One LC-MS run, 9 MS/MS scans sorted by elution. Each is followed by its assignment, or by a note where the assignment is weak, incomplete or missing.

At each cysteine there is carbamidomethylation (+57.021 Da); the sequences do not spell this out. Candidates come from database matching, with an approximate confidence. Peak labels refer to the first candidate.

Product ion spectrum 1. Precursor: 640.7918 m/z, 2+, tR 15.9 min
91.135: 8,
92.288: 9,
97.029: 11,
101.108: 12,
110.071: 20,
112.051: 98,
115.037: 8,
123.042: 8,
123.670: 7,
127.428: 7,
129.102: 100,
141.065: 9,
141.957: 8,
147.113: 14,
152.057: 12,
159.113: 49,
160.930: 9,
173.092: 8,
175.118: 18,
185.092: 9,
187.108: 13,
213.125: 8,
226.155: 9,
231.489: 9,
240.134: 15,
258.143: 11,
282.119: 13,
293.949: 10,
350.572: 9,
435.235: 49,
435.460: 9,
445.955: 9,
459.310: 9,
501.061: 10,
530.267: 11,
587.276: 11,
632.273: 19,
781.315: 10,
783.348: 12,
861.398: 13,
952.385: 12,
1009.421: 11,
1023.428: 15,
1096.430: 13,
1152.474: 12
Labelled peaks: 175.118 (y1+), 435.235 (y3+), 952.385 (y8+), 1023.428 (y9+), 1152.474 (y10+), 258.143 (b2+), 240.134 (b2-H2O+), 101.108 (a1+), 632.273 (precursor-NH3++)
Match: KEASAEDDPYR, probability 0.90
Mods: none
Protein: IAD-1alpha dynein heavy chain (GL50803_00100906, A8BUK9)
Order taken from the database: S4-D8, P9-Y10

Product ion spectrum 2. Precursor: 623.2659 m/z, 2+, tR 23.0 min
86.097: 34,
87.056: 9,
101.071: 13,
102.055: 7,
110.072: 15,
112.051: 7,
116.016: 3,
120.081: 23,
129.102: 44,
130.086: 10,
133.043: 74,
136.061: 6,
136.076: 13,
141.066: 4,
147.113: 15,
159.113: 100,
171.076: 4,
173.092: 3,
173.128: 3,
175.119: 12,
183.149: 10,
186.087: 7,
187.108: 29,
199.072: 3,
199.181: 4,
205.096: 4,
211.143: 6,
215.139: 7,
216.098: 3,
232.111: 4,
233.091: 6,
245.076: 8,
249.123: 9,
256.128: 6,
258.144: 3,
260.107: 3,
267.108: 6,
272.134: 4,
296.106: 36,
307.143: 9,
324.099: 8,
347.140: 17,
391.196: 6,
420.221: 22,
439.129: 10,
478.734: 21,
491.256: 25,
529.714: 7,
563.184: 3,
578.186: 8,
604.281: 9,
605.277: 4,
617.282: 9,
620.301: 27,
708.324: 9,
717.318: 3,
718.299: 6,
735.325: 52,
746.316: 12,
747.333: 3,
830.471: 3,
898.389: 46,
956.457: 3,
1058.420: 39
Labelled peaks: 147.113 (y1+), 491.256 (y4+), 708.324 (y6+), 129.102 (y1-H2O+), 130.086 (y1-NH3+), 141.066 (b2-H2O+), 86.097 (imm L/I), 133.043 (imm C(cam)), 136.076 (imm Y)
Match: TGDTYGCLCAK, probability 0.40

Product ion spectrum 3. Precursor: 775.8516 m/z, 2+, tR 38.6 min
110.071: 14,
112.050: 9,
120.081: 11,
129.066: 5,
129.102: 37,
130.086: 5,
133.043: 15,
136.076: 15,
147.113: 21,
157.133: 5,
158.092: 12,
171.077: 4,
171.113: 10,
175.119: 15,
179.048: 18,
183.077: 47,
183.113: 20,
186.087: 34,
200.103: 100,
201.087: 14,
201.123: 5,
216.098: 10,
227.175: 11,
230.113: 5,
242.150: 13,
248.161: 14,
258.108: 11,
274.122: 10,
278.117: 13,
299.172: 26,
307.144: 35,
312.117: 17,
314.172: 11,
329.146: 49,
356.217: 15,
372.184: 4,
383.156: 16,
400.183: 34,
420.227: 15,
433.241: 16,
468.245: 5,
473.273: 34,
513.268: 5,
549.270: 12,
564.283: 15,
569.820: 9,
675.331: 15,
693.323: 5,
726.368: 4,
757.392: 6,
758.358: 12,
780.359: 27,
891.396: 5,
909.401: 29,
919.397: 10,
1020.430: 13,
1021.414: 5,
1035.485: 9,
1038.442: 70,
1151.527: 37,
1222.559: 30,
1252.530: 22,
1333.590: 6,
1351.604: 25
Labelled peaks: 147.113 (y1+), 248.161 (y2+), 473.273 (y4+), 675.331 (y6+), 1035.485 (y9+), 1252.530 (y11+), 186.087 (b2+), 299.172 (b3+), 129.102 (y1-H2O+), 130.086 (y1-NH3+), 158.092 (a2+), 133.043 (imm C(cam))
Match: NAIGCSCISDPQTK, probability 0.95
Mods: only the fixed ones
Protein: Tenascin-like protein (GL50803_0014360, A8BJ09)
Order taken from the database: N1-A2, G4-C5, S6-I8, S9-D10, P11-Q12

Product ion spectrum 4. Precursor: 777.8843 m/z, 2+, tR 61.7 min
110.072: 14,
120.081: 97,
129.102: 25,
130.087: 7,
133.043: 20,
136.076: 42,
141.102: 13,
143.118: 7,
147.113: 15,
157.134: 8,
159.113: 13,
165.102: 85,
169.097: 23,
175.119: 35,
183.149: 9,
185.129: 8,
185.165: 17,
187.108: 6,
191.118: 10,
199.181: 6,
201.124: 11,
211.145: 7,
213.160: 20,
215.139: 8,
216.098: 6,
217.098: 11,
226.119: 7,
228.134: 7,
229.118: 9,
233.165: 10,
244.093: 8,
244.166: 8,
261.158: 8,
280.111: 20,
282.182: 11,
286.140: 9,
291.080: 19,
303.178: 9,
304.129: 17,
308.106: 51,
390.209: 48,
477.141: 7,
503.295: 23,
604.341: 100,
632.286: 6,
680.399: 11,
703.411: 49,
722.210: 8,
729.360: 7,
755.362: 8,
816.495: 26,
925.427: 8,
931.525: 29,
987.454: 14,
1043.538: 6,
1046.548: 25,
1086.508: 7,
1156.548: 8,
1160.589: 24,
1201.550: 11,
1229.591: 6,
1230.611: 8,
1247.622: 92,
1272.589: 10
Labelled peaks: 147.113 (y1+), 755.362 (y7+), 1156.548 (y11+), 229.118 (b2+), 286.140 (b3+), 129.102 (y1-H2O+), 130.087 (y1-NH3+), 201.124 (a2+), 120.081 (imm F)
Match: VEGLNSSLGFESSTK, probability 0.50 / APLADVANTEYYAR isolated at M+1, probability 0.25

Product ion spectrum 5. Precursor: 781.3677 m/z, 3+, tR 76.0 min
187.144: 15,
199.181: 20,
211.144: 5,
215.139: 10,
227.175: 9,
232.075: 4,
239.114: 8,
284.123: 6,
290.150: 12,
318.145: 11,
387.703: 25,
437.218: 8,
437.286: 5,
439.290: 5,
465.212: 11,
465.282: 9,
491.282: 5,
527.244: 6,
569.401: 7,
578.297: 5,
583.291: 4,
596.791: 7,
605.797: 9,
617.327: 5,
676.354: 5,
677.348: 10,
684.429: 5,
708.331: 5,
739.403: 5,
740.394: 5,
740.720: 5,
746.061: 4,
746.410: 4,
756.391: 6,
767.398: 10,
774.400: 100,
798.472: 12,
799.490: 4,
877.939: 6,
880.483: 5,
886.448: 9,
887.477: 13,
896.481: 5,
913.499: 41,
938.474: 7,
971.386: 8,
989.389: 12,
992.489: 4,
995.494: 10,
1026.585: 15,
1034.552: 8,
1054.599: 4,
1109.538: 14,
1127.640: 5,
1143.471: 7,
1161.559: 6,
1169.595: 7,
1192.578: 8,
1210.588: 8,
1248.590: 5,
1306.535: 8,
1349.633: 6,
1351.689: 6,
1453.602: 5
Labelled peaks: no ion series assigned
Match: no confident match

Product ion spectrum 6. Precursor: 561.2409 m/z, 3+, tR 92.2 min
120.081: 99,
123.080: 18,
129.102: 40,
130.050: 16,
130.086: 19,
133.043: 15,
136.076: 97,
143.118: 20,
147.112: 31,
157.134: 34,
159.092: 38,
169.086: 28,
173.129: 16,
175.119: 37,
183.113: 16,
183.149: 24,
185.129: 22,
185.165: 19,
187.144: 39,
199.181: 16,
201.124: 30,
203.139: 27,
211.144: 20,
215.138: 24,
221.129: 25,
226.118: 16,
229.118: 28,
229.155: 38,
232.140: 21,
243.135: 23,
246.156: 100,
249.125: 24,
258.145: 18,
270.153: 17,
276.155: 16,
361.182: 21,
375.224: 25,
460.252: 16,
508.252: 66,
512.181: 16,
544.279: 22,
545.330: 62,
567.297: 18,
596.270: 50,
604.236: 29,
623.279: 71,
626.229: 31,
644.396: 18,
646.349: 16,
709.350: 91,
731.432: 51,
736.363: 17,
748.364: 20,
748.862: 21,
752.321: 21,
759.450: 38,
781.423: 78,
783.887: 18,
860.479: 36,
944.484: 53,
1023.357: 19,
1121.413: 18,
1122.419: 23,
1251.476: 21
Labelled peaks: no ion series assigned
Match: unassigned

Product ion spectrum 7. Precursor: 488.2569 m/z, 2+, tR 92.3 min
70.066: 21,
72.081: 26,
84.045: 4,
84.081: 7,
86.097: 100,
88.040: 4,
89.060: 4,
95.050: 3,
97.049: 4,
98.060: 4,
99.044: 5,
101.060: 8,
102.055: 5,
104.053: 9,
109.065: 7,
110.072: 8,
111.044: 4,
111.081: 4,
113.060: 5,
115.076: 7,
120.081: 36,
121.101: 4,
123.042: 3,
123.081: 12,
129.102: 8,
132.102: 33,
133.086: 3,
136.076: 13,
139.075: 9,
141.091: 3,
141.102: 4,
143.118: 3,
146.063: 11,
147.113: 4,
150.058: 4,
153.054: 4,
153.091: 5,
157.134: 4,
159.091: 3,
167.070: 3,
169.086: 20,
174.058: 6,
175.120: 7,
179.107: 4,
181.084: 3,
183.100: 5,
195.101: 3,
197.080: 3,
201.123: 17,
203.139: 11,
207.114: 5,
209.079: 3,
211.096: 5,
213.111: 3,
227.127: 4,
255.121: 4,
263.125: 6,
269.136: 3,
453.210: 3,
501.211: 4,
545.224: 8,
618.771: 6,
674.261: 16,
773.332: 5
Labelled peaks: no ion series assigned
Match: not identified

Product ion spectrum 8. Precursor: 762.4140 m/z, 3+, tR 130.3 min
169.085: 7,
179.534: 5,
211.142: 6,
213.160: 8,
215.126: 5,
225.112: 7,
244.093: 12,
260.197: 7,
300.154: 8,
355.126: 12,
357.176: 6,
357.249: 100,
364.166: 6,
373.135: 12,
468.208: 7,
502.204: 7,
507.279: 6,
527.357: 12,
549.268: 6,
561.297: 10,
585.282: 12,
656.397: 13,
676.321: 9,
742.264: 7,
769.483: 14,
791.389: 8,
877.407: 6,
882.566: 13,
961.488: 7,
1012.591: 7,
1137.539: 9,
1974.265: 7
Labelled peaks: 260.197 (y2+), 357.249 (y3+), 527.357 (y5+), 656.397 (y6+), 769.483 (y7+), 882.566 (y8+), 244.093 (b2+), 373.135 (b3+), 585.282 (b5+), 355.126 (b3-H2O+), 468.208 (b4-H2O+), 211.142 (int. IP), 213.160 (int. IV), 300.154 (int. LEG), 357.176 (int. NEI)
Match: ENEIVLLQDGYELLEGIPLK, probability 0.90
Mods: none
Protein: Uncharacterized protein (GL50803_006422, A8BJ86)
Order taken from the database: E1-N2, I4-V5, L6-E12, G16-I17, L19-K20

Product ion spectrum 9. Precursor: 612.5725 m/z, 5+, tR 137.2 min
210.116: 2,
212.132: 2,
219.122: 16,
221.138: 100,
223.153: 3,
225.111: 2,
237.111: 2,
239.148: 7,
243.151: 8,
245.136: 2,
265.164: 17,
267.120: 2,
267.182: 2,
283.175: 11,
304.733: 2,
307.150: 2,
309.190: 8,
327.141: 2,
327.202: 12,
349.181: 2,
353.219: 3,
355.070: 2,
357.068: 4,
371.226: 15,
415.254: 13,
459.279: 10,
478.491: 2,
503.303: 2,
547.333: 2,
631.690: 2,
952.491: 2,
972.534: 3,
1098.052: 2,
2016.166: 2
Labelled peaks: no ion series assigned
Match: unassigned

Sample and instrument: The biological source of the sample is Giardia lamblia ATCC 50803. Recorded for this sample: material: trophozoite cells; medium: TYI-S-33; strain: WB-C6; genotype: parental, metronidazole sensitive. Proteins were cut into peptides with trypsin. MS/MS on Q Exactive Plus, fragmentation by HCD.